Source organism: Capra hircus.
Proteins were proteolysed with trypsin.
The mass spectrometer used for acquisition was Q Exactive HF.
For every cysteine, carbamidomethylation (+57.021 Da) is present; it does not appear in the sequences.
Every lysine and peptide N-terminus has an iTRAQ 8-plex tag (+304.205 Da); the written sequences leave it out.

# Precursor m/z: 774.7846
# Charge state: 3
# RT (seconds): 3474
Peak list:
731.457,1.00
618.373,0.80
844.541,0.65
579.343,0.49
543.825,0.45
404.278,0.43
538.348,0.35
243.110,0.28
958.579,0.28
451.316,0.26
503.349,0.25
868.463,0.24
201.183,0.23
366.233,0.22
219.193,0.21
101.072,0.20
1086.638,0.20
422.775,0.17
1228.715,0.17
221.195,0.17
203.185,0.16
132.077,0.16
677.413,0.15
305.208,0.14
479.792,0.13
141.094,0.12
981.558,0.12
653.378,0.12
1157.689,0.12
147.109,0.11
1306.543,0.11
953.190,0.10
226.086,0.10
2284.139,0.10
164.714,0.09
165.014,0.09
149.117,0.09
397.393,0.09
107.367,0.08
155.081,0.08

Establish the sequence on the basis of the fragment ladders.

For the precursor at m/z 774.7846 in charge state 3+, the neutral mass is 2321.332 Da.

y ions read from the C-terminal end; the starting point is water plus a proton (19.018):
y1 451.316: +432.298 = K(+304.21)
y2 538.348: +87.032 = S
y3 653.378: +115.030 = D
y5 868.463: +215.085 = a gap that may be N + T, or Q + S (this step gives no order)
y6 981.558: +113.095 = L/I
MH+ - last y ion: 1340.78 = an unread stretch

Start at 1.007 (a proton) and follow the b series from the N-terminus:
b1 404.278: +403.271 = V with the terminal +304.21
b2 503.349: +99.071 = V
b3 618.373: +115.024 = D
b4 731.457: +113.084 = L/I
b5 844.541: +113.084 = L/I
b6 958.579: +114.038 = N
b7 1086.638: +128.059 = Q
b8 1157.689: +71.051 = A
b9 1228.715: +71.026 = A

Given the precursor mass, the b ion at 1228.715 and the y ion at 981.558 break bonds that are 113.07 apart: L/I

These singly charged ions give only part of the sequence: VVDLLNQAALL{215.085}DSK. L stands for leucine or isoleucine, which have the same mass.

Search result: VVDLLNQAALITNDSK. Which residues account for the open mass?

TN accounts for the 215.085 gap (calc. 215.091).
Peptide mass: 2321.342 Da (calculated).

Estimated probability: 0.99
Ion assignments:
Imm-Q: 101.072
int(NQ): 243.110
b1: 404.278
y1: 451.316
b2: 503.349
y2: 538.348
b3: 618.373
y3: 653.378
b4: 731.457
b5: 844.541
y5: 868.463
b6: 958.579
y6: 981.558
b7: 1086.638
b8: 1157.689
b9: 1228.715